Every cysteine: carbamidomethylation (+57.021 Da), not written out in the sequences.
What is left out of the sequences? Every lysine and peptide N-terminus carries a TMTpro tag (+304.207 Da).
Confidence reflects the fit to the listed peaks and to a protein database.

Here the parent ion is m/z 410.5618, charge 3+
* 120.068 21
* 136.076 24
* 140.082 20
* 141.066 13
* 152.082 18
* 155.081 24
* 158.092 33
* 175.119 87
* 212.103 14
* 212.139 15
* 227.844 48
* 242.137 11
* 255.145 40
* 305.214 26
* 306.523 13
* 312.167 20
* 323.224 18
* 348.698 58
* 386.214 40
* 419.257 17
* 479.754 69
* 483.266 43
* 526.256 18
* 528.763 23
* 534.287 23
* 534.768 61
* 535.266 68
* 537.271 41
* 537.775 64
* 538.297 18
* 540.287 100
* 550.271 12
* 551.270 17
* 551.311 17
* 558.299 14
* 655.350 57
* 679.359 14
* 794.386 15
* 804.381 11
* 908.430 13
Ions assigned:
  175.12 y1 +R
  386.21 y4 +GGP
  483.27 y5 +P
  242.14 y5²⁺
  540.29 y6 +G
  348.70 y7²⁺ +R
  419.26 b1 +N
  534.29 b2 +D
  479.75 b7²⁺
  158.09 y1-NH3
  255.15 y2-NH3
  312.17 y3-NH3
  679.36 y7-NH3
  794.39 y8-NH3
  155.08 internal GP
  212.10 internal GPG
  305.21 cleaved tag
Top candidate: NDRGPGGPR
Confidence in the match: very high
Not ruled out: n/a
Mods: only the fixed ones
Theoretical neutral mass: 1228.6597 Da
Error: +3.1 ppm
Intensity explained: 50%
Bonds covered: 7 of 8
Protein match: Ras GTPase-activating protein-binding protein 2 (G3BP2, Q9UN86)
Measured neutral mass: 1228.664 Da

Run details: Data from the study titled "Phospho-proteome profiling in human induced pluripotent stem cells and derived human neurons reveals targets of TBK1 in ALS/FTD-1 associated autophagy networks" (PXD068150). Taxon: Homo sapiens. Conditions of this sample: method: TMTpro 18-plex, Orbitrap HCD MS2. The enzyme used for digestion was trypsin. Note that fragmentation was by HCD.